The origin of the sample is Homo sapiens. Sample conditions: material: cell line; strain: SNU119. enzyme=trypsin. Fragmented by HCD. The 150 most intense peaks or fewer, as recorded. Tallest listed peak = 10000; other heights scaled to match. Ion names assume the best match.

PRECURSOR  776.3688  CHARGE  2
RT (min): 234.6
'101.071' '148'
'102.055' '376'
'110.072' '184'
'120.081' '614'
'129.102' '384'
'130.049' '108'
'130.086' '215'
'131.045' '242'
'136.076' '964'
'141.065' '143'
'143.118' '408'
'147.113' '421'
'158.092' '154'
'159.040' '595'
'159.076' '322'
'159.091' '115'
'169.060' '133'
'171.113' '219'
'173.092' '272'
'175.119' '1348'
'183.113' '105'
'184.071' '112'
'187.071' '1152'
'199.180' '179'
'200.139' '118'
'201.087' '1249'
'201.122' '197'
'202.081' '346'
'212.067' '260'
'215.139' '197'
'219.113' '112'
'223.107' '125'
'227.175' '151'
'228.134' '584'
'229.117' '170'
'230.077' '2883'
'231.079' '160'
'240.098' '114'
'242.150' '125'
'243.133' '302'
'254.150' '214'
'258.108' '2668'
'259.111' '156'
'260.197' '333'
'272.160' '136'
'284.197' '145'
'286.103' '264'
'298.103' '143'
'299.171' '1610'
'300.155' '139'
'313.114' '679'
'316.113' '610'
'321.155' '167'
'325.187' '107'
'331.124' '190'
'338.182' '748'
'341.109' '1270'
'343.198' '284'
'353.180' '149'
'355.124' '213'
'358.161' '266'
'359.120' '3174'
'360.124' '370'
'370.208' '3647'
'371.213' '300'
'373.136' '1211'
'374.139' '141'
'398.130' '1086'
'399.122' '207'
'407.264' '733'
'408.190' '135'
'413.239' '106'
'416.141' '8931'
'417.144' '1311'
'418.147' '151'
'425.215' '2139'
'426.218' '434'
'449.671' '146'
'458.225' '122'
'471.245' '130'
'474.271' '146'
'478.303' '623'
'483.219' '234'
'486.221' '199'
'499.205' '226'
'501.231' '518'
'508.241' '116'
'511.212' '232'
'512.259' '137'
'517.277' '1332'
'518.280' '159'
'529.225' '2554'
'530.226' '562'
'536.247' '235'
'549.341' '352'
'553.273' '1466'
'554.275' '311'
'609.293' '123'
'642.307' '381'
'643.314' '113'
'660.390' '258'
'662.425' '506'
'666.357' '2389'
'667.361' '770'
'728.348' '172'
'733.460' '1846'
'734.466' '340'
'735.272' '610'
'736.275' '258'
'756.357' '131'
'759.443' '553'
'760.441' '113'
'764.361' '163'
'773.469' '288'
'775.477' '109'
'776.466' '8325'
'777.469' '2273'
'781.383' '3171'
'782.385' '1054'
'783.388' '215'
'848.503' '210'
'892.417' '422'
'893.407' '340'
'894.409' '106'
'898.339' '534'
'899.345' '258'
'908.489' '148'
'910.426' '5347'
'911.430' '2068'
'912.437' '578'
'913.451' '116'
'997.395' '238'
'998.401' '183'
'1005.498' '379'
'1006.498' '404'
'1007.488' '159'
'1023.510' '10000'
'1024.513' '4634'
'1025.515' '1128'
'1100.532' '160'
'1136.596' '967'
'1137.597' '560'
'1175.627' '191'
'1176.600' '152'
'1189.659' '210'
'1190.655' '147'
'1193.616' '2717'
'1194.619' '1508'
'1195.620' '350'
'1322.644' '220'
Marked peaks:
175.119	y1
338.182	y2
425.215	y3
553.273	y4
666.357	y5
781.383	y6
910.426	y7
1023.510	y8
512.259	y8++
1136.596	y9
1193.616	y10
159.040	b1
230.077	b2
359.120	b3
416.141	b4
529.225	b5
642.307	b6
158.092	y1-NH3
321.155	y2-NH3
408.190	y3-NH3
536.247	y4-NH3
764.361	y6-NH3
892.417	y7-H2O
893.407	y7-NH3
1005.498	y8-H2O
1176.600	y10-NH3
212.067	b2-H2O
341.109	b3-H2O
398.130	b4-H2O
511.212	b5-H2O
131.045	a1
202.081	a2
331.124	a3
501.231	a5
143.118	int GI-CO
159.076	int EG-CO
169.060	int EG-H2O
171.113	int GI
173.092	int AE-CO
187.071	int EG
199.180	int IL-CO
201.087	int AE
201.122	int DL-CO
215.139	int LE-CO
227.175	int IL
229.117	int DL
240.098	int AEG-H2O
242.150	int LQ
243.133	int LE
258.108	int AEG
284.197	int GIL
300.155	int EGI
358.161	int LED
413.239	int EGIL
471.245	int ILED
486.221	int EDLQ
101.071	immonium Q
102.055	immonium E
136.076	immonium Y
231.079	b2 isotope
259.111	int AEG isotope
360.124	b3 isotope
417.144	b4 isotope
418.147	b4 2nd isotope
426.218	y3 isotope
530.226	b5 isotope
554.275	y4 isotope
643.314	b6 isotope
667.361	y5 isotope
782.385	y6 isotope
783.388	y6 2nd isotope
894.409	y7-NH3 isotope
911.430	y7 isotope
912.437	y7 2nd isotope
1006.498	y8-H2O isotope
1024.513	y8 isotope
1025.515	y8 2nd isotope
1137.597	y9 isotope
1194.619	y10 isotope
1195.620	y10 2nd isotope
Candidate peptides:
* [+43.0058]-DAEGILEDLQSYR (prob. 99%)
Elemental formula: C65H102N18O26; Monoisotopic mass: 1550.7213 Da; Mass error: +1.1 ppm; Share of listed intensity explained: 69%; Organism: Homo sapiens; Observed mass: 1550.723 Da; Order not shown by the fragments: none